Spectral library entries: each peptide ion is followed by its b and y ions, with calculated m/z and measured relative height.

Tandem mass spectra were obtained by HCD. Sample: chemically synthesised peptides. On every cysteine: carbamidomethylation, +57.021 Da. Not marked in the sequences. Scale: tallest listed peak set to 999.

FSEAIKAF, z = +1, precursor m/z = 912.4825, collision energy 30
235.108:200 [b2]
364.150:250 [b3]
365.218:569 [y3]
435.187:999 [b4]
478.302:90 [y4]
548.271:220 [b5]
549.340:40 [y5]
676.366:50 [b6]
747.404:440 [b7]

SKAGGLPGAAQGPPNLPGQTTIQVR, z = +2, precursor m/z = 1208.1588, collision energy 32
175.119:166 [y1]
216.134:55 [b2]
274.187:92 [y2]
287.171:19 [b3]
401.214:37 [b5]
402.246:166 [y3]
514.298:462 [b6]
595.320:37 [b14++]
611.351:19 [b7]
616.378:74 [y5]
652.341:37 [b15++]
668.373:37 [b8]
710.899:166 [y13++]
717.425:92 [y6]
739.410:185 [b9]
810.447:166 [b10]
845.484:37 [y7]
902.505:74 [y8]
938.505:222 [b11]
951.513:537 [y19++]
995.527:185 [b12]
999.558:999 [y9]
1008.055:19 [y20++]
1092.580:37 [b13]
1112.642:148 [y10]
1226.685:37 [y11]
1303.675:55 [b15]
1323.738:111 [y12]
1416.759:148 [b16]
1420.791:462 [y13]
1477.812:481 [y14]
1605.871:148 [y15]
1676.908:130 [y16]
1747.945:55 [y17]
1804.966:37 [y18]
1902.019:351 [y19]

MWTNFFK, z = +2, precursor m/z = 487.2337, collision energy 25
147.113:40 [y1]
294.181:60 [y2]
318.127:230 [b2]
421.713:50 [y6++]
441.250:40 [y3]
555.293:70 [y4]
656.340:999 [y5]
680.286:20 [b5]
842.420:689 [y6]

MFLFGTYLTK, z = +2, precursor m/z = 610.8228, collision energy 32
147.113:40 [y1]
248.160:140 [y2]
279.116:939 [b2]
361.245:130 [y3]
392.200:210 [b3]
524.308:90 [y4]
625.356:80 [y5]
682.377:589 [y6]
829.445:999 [y7]
942.529:909 [y8]
1089.598:240 [y9]

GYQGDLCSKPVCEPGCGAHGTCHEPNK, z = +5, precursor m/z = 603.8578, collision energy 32
131.081:20 [y2++]
147.113:100 [y1]
221.092:260 [b2]
244.129:40 [y4++]
261.156:50 [y2]
349.151:80 [b3]
358.208:519 [y3]
403.181:20 [y11+++]
406.172:20 [b4]
471.709:40 [y8++]
487.251:40 [y4]
507.882:509 [y14+++]
540.238:110 [y9++]
603.285:20 [b11++]
624.310:40 [y5]
634.283:20 [b6]
669.614:170 [y18+++]
684.283:140 [y12++]
712.312:70 [y19+++]
712.793:250 [y13++]
741.323:110 [y20+++]
761.320:999 [y14++]
794.666:220 [y21+++]
796.348:20 [b14++]
825.841:80 [y15++]
832.361:60 [y22+++]
870.703:20 [y23+++]
885.388:30 [y7]
889.710:20 [y24+++]
905.856:130 [y16++]
932.397:20 [y25+++]
942.410:90 [y8]
955.391:30 [y17++]
1003.917:260 [y18++]
1079.469:50 [y9]

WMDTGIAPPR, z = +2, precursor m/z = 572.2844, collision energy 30
175.119:40 [y1]
272.172:30 [y2]
318.127:90 [b2]
369.224:360 [y3]
433.154:50 [b3]
440.262:430 [y4]
553.346:120 [y5]
591.223:20 [b5]
610.367:360 [y6]
711.415:370 [y7]
826.442:999 [y8]
957.482:360 [y9]